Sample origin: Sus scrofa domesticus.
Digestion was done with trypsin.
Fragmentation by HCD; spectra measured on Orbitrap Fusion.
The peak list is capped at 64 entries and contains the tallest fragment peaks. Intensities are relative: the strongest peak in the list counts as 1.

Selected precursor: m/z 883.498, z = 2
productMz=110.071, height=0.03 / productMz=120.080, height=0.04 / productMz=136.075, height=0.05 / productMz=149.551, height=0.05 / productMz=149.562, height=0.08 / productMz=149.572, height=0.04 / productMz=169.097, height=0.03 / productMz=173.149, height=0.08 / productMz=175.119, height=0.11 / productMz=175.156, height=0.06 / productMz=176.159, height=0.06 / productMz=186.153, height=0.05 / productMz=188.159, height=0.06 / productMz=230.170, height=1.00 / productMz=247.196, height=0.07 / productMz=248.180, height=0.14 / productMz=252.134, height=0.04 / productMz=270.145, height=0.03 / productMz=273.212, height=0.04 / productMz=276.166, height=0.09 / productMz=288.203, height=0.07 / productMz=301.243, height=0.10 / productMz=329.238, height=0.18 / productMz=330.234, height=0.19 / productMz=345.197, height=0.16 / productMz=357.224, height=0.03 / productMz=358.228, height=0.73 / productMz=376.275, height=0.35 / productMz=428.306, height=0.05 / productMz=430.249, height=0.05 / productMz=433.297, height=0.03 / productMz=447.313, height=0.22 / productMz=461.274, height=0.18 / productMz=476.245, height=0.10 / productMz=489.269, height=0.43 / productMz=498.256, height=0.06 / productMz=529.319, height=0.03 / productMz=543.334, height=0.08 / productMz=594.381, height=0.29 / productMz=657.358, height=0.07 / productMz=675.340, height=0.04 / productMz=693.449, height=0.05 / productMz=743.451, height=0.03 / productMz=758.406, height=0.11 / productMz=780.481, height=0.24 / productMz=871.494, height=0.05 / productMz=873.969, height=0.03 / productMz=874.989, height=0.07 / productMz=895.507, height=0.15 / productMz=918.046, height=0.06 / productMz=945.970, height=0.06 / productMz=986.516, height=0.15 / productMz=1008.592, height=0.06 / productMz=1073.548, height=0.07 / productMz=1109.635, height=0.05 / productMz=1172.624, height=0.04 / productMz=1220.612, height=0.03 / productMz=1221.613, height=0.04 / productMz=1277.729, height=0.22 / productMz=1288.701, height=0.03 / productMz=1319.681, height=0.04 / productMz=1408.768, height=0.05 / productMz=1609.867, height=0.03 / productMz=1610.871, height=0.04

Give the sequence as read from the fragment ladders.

With m/z 883.498 and charge 2+, the precursor has a neutral mass of 1764.981 Da.

Reading the y ions from the C-terminus, with water plus a proton (19.018) as the start:
y1 376.275: +357.257 = K(+229.16)
y2 447.313: +71.038 = A
y3 594.381: +147.068 = F
y4 693.449: +99.068 = V
y5 780.481: +87.032 = S
y6 895.507: +115.026 = D
y7 1008.592: +113.085 = L/I
y8 1109.635: +101.043 = T
y10 1277.729: +168.094 = a gap that fits A + P (order open)
y11 1408.768: +131.039 = M
Step from the final y ion to the whole peptide (MH+): 357.22 = Q with the terminal +229.16

b ions, from the N-terminus, starting at a proton (1.007):
b1 358.228: +357.221 = Q with the terminal +229.16
b2 489.269: +131.041 = M
b4 657.358: +168.089 = a gap that fits A + P (order open)
b5 758.406: +101.048 = T
b6 871.494: +113.088 = L/I
b7 986.516: +115.022 = D
b8 1073.548: +87.032 = S
b9 1172.624: +99.076 = V
b10 1319.681: +147.057 = F
Gap between the last b ion and the whole peptide (MH+, less water): 428.30 = a gap that fits A + K(+229.16) (order open)

That gives (tmt)-QM<gap 168.089>TLDSVFAK(tmt); these steps do not settle the rest. L is written for L/I.

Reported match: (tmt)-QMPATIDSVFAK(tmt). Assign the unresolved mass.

168.089 = PA (calculated 168.090)
Peptide mass: 1764.985 Da (calculated).

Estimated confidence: very strong, 99%
Fragment matches: {"376.275": "y1+", "447.313": "y2+", "594.381": "y3+", "693.449": "y4+", "780.481": "y5+", "895.507": "y6+", "1008.592": "y7+", "1109.635": "y8+", "1277.729": "y10+", "1408.768": "y11+", "358.228": "b1+", "489.269": "b2+", "657.358": "b4+", "758.406": "b5+", "871.494": "b6+", "986.516": "b7+", "1073.548": "b8+", "1172.624": "b9+", "1319.681": "b10+", "330.234": "a1+", "461.274": "a2+", "874.989": "p-NH3++", "169.097": "internal-PA", "252.134": "internal-PAT-H2O", "270.145": "internal-PAT", "498.256": "internal-PATID", "120.080": "immonium F", "230.170": "intact tag"}
Probably mixed in: (tmt)-VVDSLQTSLDAETR/2 at m/z 881.97, with y1+ 175.119, y2+ 276.166, b2+ 428.306, y4+ 476.245, b3+ 543.334, b5+ 743.451, y11+ 1220.612